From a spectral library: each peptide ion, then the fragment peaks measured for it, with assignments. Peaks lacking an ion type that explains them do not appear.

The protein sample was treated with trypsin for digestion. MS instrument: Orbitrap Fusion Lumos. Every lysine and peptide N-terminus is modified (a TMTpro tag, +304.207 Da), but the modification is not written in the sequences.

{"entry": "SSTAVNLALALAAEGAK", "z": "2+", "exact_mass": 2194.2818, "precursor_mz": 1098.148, "mz": [305.215,392.246,451.319,479.276,522.358,579.378,580.327,623.365,651.363,708.422,750.431,779.459,850.493,864.472,949.562,963.578,977.559,1034.616,1048.592,1089.147,1089.635,1147.700,1161.680,1218.739,1232.714,1345.787,1416.837,1445.861,1487.880,1544.931,1616.932], "intensity": [26,30,73,17,25,99,54,13,79,47,100,72,63,84,13,52,86,58,99,13,29,42,83,41,99,45,33,44,17,18,14], "annotation": ["whole tag","b1","y1","b2","y2","y3","b3","a4","b4","y4","b5","y5","y6","b6","a7","y7","b7","y8","b8","prec-H2O²⁺","prec-NH3²⁺","y9","b9","y10","b10","b11","b12","y12","b13","y13","b14"]}
Match confidence: 0.99

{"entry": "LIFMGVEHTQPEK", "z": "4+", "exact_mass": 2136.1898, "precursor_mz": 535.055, "mz": [110.071,120.081,305.214,390.303,418.298,451.320,503.388,531.382,580.362,655.855,664.861,677.414,678.455,906.517], "intensity": [12,56,15,20,81,40,10,100,14,10,17,67,46,12], "annotation": ["H immonium","F immonium","whole tag","a1","b1","y1","a2","b2","y2","y9-H2O²⁺","y9²⁺","y3","b3","y5"]}
Match confidence: 0.99